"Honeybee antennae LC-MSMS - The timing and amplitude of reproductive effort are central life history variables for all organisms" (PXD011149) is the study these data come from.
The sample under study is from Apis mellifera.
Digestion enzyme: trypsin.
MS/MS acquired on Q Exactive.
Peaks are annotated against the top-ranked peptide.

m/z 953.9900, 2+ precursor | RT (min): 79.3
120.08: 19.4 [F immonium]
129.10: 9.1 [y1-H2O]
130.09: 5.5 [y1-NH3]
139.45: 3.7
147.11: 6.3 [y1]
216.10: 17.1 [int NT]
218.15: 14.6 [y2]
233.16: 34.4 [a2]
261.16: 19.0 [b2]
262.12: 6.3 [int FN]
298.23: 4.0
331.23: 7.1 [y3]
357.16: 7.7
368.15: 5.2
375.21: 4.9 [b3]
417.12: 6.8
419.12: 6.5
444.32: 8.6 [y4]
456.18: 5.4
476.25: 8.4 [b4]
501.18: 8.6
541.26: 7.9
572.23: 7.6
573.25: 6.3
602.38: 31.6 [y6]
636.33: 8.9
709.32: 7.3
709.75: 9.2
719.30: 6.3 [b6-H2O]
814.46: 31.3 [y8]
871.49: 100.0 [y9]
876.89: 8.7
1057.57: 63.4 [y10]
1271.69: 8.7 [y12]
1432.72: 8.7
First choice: LFNTC[Carbamidomethyl]TIWGPDGTLIAK
Match confidence: 99%
Next best: none in contention
Modified residues: carbamidomethylation on C5
Molecular formula: C87H135N21O25S
Theoretical neutral mass: 1905.9659 Da
Intensity explained: 78%
Bonds covered: 12 of 16
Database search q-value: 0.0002
Taxon: Apis mellifera
Precursor neutral mass: 1905.965 Da
Order not shown by the fragments: L1-F2, T6-I7, P10-D11, G12-T13